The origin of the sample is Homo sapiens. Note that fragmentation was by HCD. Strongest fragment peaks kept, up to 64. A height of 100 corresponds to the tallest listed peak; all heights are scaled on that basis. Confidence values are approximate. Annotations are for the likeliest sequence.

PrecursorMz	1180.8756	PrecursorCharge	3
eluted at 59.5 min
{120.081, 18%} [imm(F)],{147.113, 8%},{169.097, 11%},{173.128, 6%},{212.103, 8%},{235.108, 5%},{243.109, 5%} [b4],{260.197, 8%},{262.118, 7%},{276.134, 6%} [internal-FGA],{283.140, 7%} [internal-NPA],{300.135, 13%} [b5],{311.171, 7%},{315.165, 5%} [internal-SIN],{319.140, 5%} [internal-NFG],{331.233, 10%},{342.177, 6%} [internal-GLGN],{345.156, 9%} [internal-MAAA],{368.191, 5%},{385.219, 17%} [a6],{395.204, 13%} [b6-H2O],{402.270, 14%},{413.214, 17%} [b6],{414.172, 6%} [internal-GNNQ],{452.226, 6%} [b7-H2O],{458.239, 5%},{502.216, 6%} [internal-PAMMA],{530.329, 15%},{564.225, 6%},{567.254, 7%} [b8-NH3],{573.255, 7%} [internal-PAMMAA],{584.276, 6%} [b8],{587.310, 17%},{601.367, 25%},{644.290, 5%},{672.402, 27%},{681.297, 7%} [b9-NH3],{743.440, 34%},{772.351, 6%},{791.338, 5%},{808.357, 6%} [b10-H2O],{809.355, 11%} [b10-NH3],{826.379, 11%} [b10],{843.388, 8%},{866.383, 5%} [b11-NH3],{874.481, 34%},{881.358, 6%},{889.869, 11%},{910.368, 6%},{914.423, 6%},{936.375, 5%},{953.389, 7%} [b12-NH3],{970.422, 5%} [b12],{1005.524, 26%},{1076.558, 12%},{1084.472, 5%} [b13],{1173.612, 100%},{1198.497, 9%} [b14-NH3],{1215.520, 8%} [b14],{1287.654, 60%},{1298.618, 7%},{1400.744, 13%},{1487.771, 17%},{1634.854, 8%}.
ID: GGGAGLGNNQGSNMGGGMNFGAFSINPAMMAAAQAALQ
Reliability: 60%
Observed mass: 3539.605 Da